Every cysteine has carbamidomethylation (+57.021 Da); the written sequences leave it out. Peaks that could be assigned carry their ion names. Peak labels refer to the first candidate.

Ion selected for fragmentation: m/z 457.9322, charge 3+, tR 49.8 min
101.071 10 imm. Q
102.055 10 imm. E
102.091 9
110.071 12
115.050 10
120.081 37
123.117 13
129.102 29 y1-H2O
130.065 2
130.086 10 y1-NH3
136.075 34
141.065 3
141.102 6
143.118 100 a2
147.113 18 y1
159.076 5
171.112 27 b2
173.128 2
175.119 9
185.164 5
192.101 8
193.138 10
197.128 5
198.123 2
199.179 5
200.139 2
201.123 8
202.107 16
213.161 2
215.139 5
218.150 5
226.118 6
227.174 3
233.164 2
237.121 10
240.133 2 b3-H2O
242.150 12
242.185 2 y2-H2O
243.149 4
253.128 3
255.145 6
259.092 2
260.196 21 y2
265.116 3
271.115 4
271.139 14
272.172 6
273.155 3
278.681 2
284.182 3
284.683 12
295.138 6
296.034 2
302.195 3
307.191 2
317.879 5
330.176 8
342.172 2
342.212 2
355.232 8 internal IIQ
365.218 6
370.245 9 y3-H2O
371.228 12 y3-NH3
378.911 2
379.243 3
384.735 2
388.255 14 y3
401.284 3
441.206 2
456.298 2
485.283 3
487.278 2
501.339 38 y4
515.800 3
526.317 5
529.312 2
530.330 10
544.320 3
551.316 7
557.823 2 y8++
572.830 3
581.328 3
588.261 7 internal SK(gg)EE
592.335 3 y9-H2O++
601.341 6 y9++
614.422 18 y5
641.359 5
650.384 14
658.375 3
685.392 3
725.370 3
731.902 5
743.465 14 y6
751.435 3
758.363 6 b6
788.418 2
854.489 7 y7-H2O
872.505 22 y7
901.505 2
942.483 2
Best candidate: GLSK(gg)EEIIQLK
Confidence: very high
Calculated mass: 1370.7769 Da
Error: -1.6 ppm
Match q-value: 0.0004
Observed mass: 1370.775 Da

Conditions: In terms of species, the sample is from Mus musculus. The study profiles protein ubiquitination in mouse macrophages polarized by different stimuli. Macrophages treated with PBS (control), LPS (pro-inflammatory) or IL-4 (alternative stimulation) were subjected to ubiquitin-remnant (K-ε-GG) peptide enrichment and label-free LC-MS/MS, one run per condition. Conditions of this sample: material: macrophages; treatment: lipopolysaccharide; extract: K-ε-GG ubiquitin remnant peptide enrichment. The enzyme used for digestion was trypsin. Fragmentation was carried out by HCD, with Q Exactive as the instrument.